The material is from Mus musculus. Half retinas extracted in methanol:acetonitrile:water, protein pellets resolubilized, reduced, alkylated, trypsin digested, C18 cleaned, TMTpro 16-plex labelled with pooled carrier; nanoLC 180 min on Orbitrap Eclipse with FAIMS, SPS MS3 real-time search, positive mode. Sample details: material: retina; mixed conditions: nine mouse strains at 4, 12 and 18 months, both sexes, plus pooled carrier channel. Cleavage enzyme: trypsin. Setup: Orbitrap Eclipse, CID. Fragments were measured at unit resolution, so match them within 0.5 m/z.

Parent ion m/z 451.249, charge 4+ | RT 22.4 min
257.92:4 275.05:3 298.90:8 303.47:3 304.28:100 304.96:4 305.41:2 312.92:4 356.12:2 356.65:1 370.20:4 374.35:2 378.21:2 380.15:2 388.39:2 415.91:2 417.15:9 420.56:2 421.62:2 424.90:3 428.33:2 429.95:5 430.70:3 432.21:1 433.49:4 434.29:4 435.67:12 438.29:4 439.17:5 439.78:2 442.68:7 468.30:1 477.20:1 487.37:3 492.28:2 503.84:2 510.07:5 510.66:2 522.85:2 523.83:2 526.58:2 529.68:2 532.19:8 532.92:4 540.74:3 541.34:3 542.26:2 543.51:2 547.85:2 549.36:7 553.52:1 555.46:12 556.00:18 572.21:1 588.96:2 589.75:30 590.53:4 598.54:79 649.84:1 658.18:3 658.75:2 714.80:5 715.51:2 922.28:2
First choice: HHVLHDQNVDK(+304.21)R (prob. 99%)
Molecular formula: C71[13C]7H125N25[15N]2O22
Explained intensity: 57%
Backbone bonds with an ion: 8 of 11
Source protein: 2-oxoglutarate dehydrogenase complex component E1 (Ogdh, Q60597)
Taxon: Mus musculus
Precursor neutral mass: 1800.967 Da
Fragment assignments:
257.92 4 n/a
275.05 3 b2
298.90 8 n/a
303.47 3 n/a
304.28 100 y2^2
304.96 4 n/a
305.41 2 n/a
312.92 4 n/a
356.12 2 n/a
356.65 1 n/a
370.20 4 b6^2
374.35 2 n/a
378.21 2 n/a
380.15 2 n/a
388.39 2 n/a
415.91 2 n/a
417.15 9 n/a
420.56 2 n/a
421.62 2 n/a
424.90 3 n/a
428.33 2 n/a
429.95 5 n/a
430.70 3 n/a
432.21 1 n/a
433.49 4 n/a
434.29 4 b7^2
435.67 12 n/a
438.29 4 n/a
439.17 5 n/a
439.78 2 n/a
442.68 7 n/a
468.30 1 n/a
477.20 1 n/a
487.37 3 b4
492.28 2 n/a
503.84 2 n/a
510.07 5 n/a
510.66 2 n/a
522.85 2 n/a
523.83 2 n/a
526.58 2 n/a
529.68 2 n/a
532.19 8 n/a
532.92 4 n/a
540.74 3 b9^2
541.34 3 n/a
542.26 2 n/a
543.51 2 n/a
547.85 2 n/a
549.36 7 n/a
553.52 1 n/a
555.46 12 n/a
556.00 18 y11^3
572.21 1 n/a
588.96 2 n/a
589.75 30 y7^2
590.53 4 n/a
598.54 79 b10^2
649.84 1 n/a
658.18 3 n/a
658.75 2 n/a
714.80 5 n/a
715.51 2 n/a
922.28 2 n/a